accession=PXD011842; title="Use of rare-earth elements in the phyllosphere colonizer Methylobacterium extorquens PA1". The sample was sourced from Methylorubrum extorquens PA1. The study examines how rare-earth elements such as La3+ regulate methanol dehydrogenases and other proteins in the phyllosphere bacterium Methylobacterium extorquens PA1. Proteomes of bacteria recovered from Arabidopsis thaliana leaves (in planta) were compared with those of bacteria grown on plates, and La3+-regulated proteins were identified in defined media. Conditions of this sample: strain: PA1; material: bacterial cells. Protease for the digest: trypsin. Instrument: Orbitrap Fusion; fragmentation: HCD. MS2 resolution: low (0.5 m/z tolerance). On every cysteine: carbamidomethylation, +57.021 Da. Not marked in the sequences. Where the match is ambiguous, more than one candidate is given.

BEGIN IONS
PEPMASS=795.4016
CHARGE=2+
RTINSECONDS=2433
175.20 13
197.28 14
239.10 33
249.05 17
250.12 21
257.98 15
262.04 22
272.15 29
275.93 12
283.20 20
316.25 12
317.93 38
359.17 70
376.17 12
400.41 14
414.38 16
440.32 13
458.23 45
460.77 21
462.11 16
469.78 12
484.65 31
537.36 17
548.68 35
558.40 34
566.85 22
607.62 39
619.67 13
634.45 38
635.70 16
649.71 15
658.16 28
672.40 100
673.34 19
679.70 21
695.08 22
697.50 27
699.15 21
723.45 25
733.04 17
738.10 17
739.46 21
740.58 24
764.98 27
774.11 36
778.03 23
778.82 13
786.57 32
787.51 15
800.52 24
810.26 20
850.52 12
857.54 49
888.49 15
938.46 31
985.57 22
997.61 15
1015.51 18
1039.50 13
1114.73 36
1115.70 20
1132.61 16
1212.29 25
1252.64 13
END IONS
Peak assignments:
y1: 175.20
b3-H2O: 359.17
b4-H2O: 458.23
y11^2+: 607.62
y12^2+: 658.16
y6: 672.40
y6 M+1: 673.34
y13^2+: 723.45
precursor-H2O^2+: 786.57
y7: 800.52
y8: 857.54
y9: 985.57
b9-H2O: 997.61
b9: 1015.51
y10: 1114.73
y10 M+1: 1115.70
Candidate sequences: {"[Carbamyl]-TMTVEQGKPLAESR": 0.85}
Chemical formula: C65H112N20O24S
Monoisotopic mass: 1588.7879 Da
Precursor mass error: +0.5 ppm
Intensity explained: 36%
Backbone bonds with an ion: 10 of 13
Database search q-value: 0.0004
Order not fixed by the main ion series: L10-S13